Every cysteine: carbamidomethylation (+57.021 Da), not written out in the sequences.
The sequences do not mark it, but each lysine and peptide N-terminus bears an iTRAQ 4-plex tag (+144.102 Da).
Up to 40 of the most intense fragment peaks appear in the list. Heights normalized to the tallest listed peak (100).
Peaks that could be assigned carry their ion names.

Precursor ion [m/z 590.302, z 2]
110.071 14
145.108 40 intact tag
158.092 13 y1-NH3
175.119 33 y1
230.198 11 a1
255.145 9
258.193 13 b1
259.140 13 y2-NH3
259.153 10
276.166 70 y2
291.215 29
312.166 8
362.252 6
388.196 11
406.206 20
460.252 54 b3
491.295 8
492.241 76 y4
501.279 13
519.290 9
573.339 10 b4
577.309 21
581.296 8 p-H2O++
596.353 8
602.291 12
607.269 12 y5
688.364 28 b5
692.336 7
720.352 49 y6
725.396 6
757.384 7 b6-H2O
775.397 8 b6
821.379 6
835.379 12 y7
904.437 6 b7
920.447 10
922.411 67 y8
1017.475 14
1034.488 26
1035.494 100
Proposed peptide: LSDLDSETR
How sure: secure, 99%
Molecular formula: C45[13C]3H82N13[15N]O20
Theoretical neutral mass: 1178.5901 Da
Bonds covered: 8 of 8
Protein: Nuclear migration protein nudC (Nudc, O35685)
Location: 277-285
Species: Mus musculus
Measured neutral mass: 1178.589 Da

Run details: The origin of the sample is Mus musculus. Sample conditions: material: sperm; itraq mix: Cmtm4 knockout and wild type. The peptides result from digestion with trypsin. Spectra from Q Exactive.